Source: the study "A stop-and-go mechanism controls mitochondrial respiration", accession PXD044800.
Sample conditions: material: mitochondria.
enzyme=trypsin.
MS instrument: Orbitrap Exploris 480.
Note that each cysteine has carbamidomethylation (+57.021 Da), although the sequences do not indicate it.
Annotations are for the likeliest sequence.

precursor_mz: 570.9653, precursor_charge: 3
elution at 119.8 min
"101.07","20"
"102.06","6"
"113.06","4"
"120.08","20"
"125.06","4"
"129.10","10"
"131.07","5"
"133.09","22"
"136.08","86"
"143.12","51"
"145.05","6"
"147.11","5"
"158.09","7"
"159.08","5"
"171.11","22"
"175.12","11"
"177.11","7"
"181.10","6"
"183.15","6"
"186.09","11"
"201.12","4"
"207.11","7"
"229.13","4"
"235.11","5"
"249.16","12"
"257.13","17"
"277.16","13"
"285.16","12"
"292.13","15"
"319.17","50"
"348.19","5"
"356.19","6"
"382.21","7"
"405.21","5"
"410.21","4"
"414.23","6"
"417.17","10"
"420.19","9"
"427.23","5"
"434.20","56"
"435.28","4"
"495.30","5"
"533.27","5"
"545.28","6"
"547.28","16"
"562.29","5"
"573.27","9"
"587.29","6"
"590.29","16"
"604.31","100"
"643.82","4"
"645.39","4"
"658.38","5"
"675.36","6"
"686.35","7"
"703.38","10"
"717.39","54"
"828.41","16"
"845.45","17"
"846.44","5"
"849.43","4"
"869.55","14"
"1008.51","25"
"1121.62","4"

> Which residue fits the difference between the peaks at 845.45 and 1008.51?
The interval measures 163.06 and matches tyrosine (Y), residue mass 163.06.

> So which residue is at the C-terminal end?
Arginine, R.

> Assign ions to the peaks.
y6 at 604.31 | imm(Y) at 136.08 | y4 at 434.20 | y7 at 717.39 | a2 at 143.12 | y3 at 319.17 | y9 at 1008.51 | b2 at 171.11 | imm(Q) at 101.07 | y8 at 845.45 | int NAA at 257.13 | y5 at 547.28 | b6 at 590.29 | int YQ at 292.13 | int YI at 277.16 | int YI-CO at 249.16 | b3 at 285.16 | int NA at 186.09 | y1 at 175.12 | y4-NH3 at 417.17 | b7 at 703.38 | int NAAY at 420.19 | b6-NH3 at 573.27 | int AY-CO at 207.11 | b7-NH3 at 686.35 | y1-NH3 at 158.09 | y8-H2O(2+) at 414.23 | b4 at 356.19 | int IYQ at 405.21 | int AY at 235.11 | b5 at 427.23 | a6 at 562.29 | b5-NH3 at 410.21

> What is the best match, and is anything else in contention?
1) GLNAAYIYQIGLN[Deamidated]GSR (prob. 0.99)

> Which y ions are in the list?
y1, y3, y4, y5, y6, y7, y8 and y9.